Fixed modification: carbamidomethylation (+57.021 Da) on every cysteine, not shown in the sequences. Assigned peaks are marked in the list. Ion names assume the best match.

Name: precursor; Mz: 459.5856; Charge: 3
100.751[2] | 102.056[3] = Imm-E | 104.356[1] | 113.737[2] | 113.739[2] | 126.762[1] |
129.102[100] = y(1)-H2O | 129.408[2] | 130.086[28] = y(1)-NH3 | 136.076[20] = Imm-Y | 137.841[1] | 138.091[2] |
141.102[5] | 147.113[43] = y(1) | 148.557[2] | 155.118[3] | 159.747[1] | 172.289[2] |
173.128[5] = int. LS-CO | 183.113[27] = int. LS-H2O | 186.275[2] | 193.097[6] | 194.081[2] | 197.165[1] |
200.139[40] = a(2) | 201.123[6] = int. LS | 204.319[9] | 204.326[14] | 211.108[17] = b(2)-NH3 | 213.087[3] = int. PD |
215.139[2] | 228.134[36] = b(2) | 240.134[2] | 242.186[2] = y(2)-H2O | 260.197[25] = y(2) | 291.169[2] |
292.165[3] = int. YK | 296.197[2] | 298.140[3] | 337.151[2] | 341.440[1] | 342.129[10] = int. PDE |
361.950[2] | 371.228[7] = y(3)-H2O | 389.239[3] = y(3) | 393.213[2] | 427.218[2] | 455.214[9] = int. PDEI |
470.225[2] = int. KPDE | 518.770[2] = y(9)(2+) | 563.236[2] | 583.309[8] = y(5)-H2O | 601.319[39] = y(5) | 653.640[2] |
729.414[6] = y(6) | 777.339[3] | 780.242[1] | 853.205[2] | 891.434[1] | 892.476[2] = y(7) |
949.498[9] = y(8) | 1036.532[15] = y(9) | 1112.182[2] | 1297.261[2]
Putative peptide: LNLSGYKPDEIK, probability 99%
Chemical formula: C62H101N15O20 | Calculated mass: 1375.7347 Da | Backbone bonds with an ion: 9 of 11 | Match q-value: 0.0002 | Observed mass: 1375.735 Da

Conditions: The digestion used trypsin. Instrument of acquisition: Q Exactive.